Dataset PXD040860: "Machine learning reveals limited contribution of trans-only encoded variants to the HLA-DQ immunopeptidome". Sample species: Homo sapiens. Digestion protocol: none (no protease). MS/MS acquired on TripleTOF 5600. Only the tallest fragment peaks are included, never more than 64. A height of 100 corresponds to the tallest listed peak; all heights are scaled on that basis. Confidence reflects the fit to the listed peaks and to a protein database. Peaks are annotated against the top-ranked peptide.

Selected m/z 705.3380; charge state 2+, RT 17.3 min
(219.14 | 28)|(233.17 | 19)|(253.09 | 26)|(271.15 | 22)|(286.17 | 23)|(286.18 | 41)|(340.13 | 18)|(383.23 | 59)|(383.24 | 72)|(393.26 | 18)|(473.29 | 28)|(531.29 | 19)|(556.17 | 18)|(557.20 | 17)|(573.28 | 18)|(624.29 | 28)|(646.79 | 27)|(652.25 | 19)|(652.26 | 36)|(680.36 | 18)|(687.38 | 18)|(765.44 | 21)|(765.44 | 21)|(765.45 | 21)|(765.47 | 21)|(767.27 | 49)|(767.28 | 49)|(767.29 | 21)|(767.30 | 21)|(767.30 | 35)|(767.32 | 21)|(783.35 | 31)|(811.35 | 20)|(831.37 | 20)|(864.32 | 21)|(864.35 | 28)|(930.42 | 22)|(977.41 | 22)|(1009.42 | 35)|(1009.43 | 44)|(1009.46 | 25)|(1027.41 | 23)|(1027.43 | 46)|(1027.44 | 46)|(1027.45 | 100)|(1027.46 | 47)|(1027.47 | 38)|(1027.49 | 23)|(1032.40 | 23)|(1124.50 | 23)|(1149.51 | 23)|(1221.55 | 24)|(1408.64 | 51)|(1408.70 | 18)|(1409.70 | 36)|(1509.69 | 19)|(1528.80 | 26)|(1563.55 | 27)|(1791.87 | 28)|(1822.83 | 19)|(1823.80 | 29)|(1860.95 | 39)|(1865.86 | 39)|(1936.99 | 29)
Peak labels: y3 286.18, y4 383.23, y11 1149.51, b6 680.36, b7 783.35, b9 1027.43, b10 1124.50, b11 1221.55, b12^2+ 646.79, b9-18 1009.42, a2 233.17
Assignment: IFPNHACEDPPAV
Estimated confidence: almost certain, 99%
Other possibilities: none found
Molecular formula: C63H92N16O19S
Theoretical neutral mass: 1408.6445 Da
Precursor mass error: +12.0 ppm
Matched intensity: 18%
Bond coverage: 7 of 12
Protein match: Low-density lipoprotein receptor-related protein 10 (LRP10, Q7Z4F1)
Residues whose order the peaks leave open: I1-F2, P3-A6, E8-D9